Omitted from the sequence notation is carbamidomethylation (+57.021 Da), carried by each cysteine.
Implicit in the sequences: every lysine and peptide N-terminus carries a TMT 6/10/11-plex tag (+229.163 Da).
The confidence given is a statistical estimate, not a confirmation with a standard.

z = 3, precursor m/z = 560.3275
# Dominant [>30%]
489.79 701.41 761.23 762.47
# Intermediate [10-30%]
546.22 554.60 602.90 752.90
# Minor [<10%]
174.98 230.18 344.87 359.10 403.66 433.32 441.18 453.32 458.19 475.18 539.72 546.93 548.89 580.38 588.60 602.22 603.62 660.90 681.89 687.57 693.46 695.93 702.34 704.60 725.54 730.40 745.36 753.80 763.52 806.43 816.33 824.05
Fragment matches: y1 (174.98) | b1 (359.10) | y8+++ (441.18) | y3-NH3 (458.19) | y3 (475.18) | b4++ (489.79) | b5++ (546.22) | precursor-H2O+++ (554.60) | b6++ (602.90) | y8++ (660.90) | b7++ (695.93) | y5 (701.41) | y5 isotope (702.34) | b8++ (752.90) | y6 (816.33)
Peptide candidates:
  EKFDLIWNR	0.99
Calculated mass: 1677.9608 Da | Error: -0.1 ppm | Bonds covered: 7 of 8 | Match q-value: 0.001 | Measured neutral mass: 1677.961 Da

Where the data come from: Species in the dataset: Homo sapiens and Mus musculus. Sample conditions: material: sorted blood reticulocytes; method: TMT multiplexed, SPS-MS3 with FAIMS; fraction: BPRP fraction 04. The protease used was trypsin. Fragment ions were generated by CID. MS2 resolution: low (0.5 m/z tolerance).